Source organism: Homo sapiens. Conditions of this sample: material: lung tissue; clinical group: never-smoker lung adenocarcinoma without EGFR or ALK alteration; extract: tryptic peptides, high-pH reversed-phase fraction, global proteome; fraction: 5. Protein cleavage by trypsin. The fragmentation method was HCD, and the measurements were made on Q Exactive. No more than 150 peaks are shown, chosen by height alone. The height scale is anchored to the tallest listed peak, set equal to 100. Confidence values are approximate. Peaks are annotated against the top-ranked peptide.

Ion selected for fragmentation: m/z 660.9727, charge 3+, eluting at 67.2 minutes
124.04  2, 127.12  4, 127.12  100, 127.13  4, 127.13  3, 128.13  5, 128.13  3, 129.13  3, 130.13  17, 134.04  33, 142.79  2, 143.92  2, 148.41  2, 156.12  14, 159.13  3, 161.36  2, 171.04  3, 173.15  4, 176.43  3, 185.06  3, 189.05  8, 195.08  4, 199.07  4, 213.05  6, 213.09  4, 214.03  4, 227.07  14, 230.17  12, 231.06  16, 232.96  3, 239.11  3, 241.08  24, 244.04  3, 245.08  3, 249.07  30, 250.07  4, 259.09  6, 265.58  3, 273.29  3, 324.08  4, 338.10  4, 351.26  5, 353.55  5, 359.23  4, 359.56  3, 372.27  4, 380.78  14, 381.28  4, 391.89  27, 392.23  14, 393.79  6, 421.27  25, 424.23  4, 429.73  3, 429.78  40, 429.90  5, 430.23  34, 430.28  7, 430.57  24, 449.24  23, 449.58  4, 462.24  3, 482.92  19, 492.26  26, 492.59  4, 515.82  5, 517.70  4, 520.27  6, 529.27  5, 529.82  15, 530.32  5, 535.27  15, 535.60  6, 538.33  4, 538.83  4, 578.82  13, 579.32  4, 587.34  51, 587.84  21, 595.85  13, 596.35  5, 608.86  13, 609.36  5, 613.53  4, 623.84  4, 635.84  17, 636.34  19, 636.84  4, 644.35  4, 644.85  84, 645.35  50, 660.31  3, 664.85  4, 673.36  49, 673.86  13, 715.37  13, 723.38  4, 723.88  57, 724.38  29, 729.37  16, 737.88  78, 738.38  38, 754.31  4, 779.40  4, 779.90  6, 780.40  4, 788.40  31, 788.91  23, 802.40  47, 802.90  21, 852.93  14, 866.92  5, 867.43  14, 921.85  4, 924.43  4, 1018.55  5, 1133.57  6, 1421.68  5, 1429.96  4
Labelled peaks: {"127.12": "tag reporter", "127.12": "tag reporter", "127.13": "tag reporter", "127.13": "tag reporter", "128.13": "tag reporter", "128.13": "tag reporter", "129.13": "tag reporter", "130.13": "tag reporter", "134.04": "y1", "227.07": "int ED-H2O", "230.17": "intact tag", "231.06": "y2-H2O", "241.08": "int EE-H2O", "245.08": "int ED", "249.07": "y2", "250.07": "y2 iso1", "259.09": "int EE", "372.27": "b2++", "421.27": "b3-NH3++", "429.78": "b3++", "430.28": "b3++ iso1", "529.82": "b5++", "530.32": "b5++ iso1", "578.82": "b6-NH3++", "579.32": "b6-NH3++ iso1", "587.34": "b6++", "587.84": "b6++ iso1", "635.84": "b7-H2O++", "636.34": "b7-NH3++", "636.84": "b7-NH3++ iso1", "644.85": "b7++", "645.35": "b7++ iso1", "664.85": "b8-NH3++", "673.36": "b8++", "673.86": "b8++ iso1", "729.37": "b9-NH3++", "737.88": "b9++", "738.38": "b9++ iso1", "802.40": "b10++", "802.90": "b10++ iso1", "866.92": "b11++", "924.43": "b12++"}
Best hit: [TMT6plex]-K[TMT6plex]RDAEDDGEEEDD
Posterior probability: 0.99
Molecular formula: C73[13C]8H127N19[15N]2O36 | Theoretical neutral mass: 1979.8962 Da | Precursor error: +0.1 ppm | Backbone bonds with an ion: 10 of 12 | Protein: Acidic leucine-rich nuclear phosphoprotein 32 family member E (ANP32E, Q9BTT0) | Organism: Homo sapiens | Measured neutral mass: 1979.896 Da